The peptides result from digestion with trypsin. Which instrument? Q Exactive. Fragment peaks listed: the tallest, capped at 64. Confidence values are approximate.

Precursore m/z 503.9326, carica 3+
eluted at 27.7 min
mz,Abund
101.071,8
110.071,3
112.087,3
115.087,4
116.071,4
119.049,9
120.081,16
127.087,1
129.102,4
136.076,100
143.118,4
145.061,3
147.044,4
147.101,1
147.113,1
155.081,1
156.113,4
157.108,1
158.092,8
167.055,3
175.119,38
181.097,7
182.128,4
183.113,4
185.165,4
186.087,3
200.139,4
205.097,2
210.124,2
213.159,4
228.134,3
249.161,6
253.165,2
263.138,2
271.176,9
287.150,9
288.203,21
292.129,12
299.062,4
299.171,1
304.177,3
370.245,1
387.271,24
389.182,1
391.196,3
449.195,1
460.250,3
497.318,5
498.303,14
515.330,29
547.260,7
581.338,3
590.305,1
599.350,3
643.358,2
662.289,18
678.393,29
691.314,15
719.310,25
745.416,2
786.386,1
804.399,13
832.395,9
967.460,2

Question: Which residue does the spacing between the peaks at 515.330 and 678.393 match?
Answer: A residue mass of 163.063, that of tyrosine (Y), matches the observed gap of 163.063.

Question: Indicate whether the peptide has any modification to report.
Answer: No.

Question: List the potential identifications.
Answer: FRENDGLYQVLR (firm)

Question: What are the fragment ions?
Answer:
- immonium Q, 101.071
- immonium R-NH3, 112.087
- immonium F, 120.081
- immonium Y, 136.076
- y1-H2O, 157.108
- y1-NH3, 158.092
- y1, 175.119
- int(VL-CO), 185.165
- int(QV-CO), 200.139
- int(VL), 213.159
- int(QV), 228.134
- y2-NH3, 271.176
- b2-NH3, 287.150
- y2, 288.203
- int(YQ), 292.129
- b2, 304.177
- y3-NH3, 370.245
- y3, 387.271
- int(YQV), 391.196
- y4-H2O, 497.318
- y4-NH3, 498.303
- y4, 515.330
- b4, 547.260
- b5, 662.289
- y5, 678.393
- a6, 691.314
- b6, 719.310
- a7, 804.399
- b7, 832.395

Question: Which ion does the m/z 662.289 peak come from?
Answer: m/z 662.289 represents b5, namely the first 5 residues (FREND), charge 1+.

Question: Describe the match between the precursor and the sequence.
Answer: Using the theoretical m/z of 503.9318, one obtains an error of +1.6 ppm.